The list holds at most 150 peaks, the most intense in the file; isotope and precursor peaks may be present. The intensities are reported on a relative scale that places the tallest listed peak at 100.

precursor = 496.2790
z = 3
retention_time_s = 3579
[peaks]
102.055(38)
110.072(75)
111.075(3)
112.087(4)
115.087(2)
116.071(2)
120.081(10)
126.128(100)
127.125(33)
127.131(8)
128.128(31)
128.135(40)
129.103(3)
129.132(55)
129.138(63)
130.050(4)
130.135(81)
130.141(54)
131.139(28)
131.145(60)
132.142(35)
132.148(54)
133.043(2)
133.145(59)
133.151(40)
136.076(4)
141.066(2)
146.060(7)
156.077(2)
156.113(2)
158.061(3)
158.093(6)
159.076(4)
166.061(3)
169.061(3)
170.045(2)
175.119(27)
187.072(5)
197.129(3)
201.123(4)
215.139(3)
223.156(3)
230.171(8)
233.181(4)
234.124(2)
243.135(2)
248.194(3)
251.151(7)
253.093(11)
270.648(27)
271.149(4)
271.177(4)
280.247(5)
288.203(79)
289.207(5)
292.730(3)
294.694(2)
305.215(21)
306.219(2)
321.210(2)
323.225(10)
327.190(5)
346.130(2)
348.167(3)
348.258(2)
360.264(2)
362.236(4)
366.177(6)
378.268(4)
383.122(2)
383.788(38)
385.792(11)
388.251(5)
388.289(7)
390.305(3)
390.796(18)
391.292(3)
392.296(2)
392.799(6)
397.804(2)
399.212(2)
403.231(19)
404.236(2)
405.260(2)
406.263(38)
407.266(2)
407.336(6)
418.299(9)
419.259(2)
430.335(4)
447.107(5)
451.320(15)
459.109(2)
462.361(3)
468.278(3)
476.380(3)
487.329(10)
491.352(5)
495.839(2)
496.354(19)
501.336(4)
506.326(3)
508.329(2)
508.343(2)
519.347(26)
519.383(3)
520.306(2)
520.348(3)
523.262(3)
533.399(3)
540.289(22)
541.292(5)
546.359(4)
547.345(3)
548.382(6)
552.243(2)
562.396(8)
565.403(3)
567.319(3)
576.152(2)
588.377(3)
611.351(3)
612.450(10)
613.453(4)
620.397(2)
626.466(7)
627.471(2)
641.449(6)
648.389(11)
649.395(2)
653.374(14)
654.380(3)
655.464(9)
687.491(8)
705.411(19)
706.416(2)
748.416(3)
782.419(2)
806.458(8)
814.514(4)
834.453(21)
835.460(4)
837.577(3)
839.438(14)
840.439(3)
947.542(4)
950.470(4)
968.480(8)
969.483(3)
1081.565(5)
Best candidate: (tmtpro)-TLEGELHDLR
Est. probability: 99%
Modifications: a TMTpro tag on the N-terminus
Formula: C58[13C]7H108N16[15N]2O21
Calculated monoisotopic mass: 1485.8112 Da
Precursor neutral mass: 1485.815 Da
Peak identities:
175.119	y1 +R
288.203	y2 +L
403.231	y3 +D
540.289	y4 +H
270.648	y4^2+
653.374	y5 +L
327.190	y5^2+
782.419	y6 +E
839.438	y7 +G
968.480	y8 +E
1081.565	y9 +L
406.263	b1 +(tmtpro)-T
519.347	b2 +L
648.389	b3 +E
705.411	b4 +G
834.453	b5 +E
947.542	b6 +L
158.093	y1-NH3
271.177	y2-NH3
523.262	y4-NH3
950.470	y8-H2O
501.336	b2-H2O
378.268	a1
491.352	a2
620.397	a3
806.458	a5
159.076	int(EG-CO)
169.061	int(EG-H2O)
187.072	int(EG)
215.139	int(LE-CO)
223.156	int(LH-CO)
243.135	int(LE)
251.151	int(LH)
253.093	int(HD)
366.177	int(LHD)
102.055	immonium E
110.072	immonium H
112.087	immonium R-NH3
305.215	intact tag
126.128	reporter
127.125	reporter
127.131	reporter
128.128	reporter
128.135	reporter
129.132	reporter
129.138	reporter
130.135	reporter
130.141	reporter
131.139	reporter
131.145	reporter
132.142	reporter
132.148	reporter
133.145	reporter
133.151	reporter
111.075	immonium H M+1
271.149	y4^2+ M+1
289.207	y2 M+1
306.219	intact tag M+1
404.236	y3 M+1
407.266	b1 M+1
520.348	b2 M+1
541.292	y4 M+1
649.395	b3 M+1
654.380	y5 M+1
706.416	b4 M+1
835.460	b5 M+1
840.439	y7 M+1
969.483	y8 M+1

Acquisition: Sample conditions: organism: Homo sapiens; influenza A virus; strain: A549; material: cells; fraction: F14. Protease for the digest: trypsin. Frag. method: HCD.